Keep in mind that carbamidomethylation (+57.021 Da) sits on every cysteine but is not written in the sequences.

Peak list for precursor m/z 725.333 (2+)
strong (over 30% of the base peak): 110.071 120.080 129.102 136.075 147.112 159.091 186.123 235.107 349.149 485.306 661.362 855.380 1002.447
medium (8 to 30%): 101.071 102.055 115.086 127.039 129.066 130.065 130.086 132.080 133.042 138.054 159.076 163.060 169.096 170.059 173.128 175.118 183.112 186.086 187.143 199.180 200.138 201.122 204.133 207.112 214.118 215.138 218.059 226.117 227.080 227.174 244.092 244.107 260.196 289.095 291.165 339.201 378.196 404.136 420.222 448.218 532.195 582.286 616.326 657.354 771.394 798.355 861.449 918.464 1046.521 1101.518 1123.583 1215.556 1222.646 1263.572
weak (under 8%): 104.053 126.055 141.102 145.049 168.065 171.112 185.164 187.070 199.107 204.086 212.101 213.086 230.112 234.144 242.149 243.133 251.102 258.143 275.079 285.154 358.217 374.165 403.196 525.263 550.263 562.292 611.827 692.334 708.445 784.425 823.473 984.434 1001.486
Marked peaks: [(147.112, "y1"), (204.133, "y2"), (291.165, "y3"), (378.196, "y4"), (525.263, "y5"), (582.286, "y6"), (798.355, "y8"), (855.380, "y9"), (1002.447, "y10"), (1101.518, "y11"), (1215.556, "y12"), (235.107, "b2"), (349.149, "b3"), (448.218, "b4"), (129.102, "y1-H2O"), (130.086, "y1-NH3"), (186.123, "y2-H2O"), (984.434, "y10-H2O"), (207.112, "a2"), (420.222, "a4"), (285.154, "int. ANV"), (102.055, "immonium E"), (120.080, "immonium F"), (136.075, "immonium Y")]
Candidate: YANVFGSEGFSSGK
How sure: 99%
Mods: none
Molecular formula: C65H92N16O22
Bond coverage: 11 of 13
From protein: Nuclear factor 7, brain-like (LOC115595916, A0A671XLX3)
Position in protein: 344-357
Measured neutral mass: 1448.651 Da
Order not fixed by the main ion series: Y1-A2, S7-E8

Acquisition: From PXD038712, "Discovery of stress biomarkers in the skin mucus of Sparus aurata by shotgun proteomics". The specimen is from Sparus aurata. Experimental condition: material: skin mucus; treatment: hypoxia. The proteins had been digested by trypsin. Note that the instrument was Q Exactive.